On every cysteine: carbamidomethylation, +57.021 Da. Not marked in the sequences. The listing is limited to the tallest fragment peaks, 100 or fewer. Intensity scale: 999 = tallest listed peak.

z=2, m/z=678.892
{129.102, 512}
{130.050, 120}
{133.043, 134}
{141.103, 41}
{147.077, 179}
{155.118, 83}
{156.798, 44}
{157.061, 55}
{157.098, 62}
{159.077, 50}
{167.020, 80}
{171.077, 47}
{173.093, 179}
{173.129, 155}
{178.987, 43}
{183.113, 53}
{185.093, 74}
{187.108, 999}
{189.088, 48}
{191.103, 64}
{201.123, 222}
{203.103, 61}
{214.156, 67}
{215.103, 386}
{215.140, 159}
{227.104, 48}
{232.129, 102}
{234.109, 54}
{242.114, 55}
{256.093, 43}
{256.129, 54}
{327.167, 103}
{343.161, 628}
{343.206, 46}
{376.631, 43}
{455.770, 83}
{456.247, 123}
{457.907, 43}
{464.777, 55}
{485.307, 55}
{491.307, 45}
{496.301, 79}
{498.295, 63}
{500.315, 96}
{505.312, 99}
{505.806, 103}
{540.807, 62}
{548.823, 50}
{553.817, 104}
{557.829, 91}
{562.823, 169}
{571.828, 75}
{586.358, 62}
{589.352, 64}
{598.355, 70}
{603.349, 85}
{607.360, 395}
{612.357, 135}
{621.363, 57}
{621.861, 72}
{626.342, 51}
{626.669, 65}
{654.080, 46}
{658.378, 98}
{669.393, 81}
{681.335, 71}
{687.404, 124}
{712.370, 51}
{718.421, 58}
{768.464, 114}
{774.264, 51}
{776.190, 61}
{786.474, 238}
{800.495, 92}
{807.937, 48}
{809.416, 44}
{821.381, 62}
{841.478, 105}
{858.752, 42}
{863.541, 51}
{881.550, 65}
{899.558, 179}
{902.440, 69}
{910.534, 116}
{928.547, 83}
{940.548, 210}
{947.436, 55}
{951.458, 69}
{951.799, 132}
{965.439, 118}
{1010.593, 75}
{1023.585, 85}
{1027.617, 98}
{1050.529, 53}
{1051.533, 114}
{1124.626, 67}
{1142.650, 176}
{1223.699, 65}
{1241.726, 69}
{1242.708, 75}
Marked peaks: 215.140 is y2+ +VP, 215.103 is b2+ +DV, 343.161 is b3+ +Q, 456.247 is b4+ +I, 841.478 is b7+ +KKE, 940.548 is b8+ +V, 1142.650 is b10+ +TT, 571.828 is b10++, 1241.726 is b11+ +V, 621.363 is b11++, 498.295 is y5-H2O+, 1023.585 is b9-H2O+, 1124.626 is b10-H2O+, 562.823 is b10-H2O++, 1223.699 is b11-H2O+, 612.357 is b11-H2O++, 187.108 is a2+, 485.307 is internal KKEV, 621.861 is b11++ isotope
Peptide call: DVQIKKEVTTVP (high)
PTMs: none
Share of listed intensity explained: 34%
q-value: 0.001
Source protein: Protein LSM12 homolog A-like (LOC113491639, A0A7E5V8A1)
Organism: Trichoplusia ni
Precursor neutral mass: 1355.769 Da
Residues the ladder does not order: D1-V2, K5-E7

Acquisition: Origin (species): Trichoplusia ni. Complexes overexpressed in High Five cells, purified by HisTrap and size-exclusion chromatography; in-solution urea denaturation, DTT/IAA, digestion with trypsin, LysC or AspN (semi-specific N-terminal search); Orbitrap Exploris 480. Experimental condition: strain: High Five cells; material: purified recombinant human UBR4/KCMF1/CALM1 complex with copurified insect proteins; extract: HisTrap affinity and size-exclusion purification. Protease for the digest: Asp-N. Recorded with HCD fragmentation (instrument: Orbitrap Exploris 480).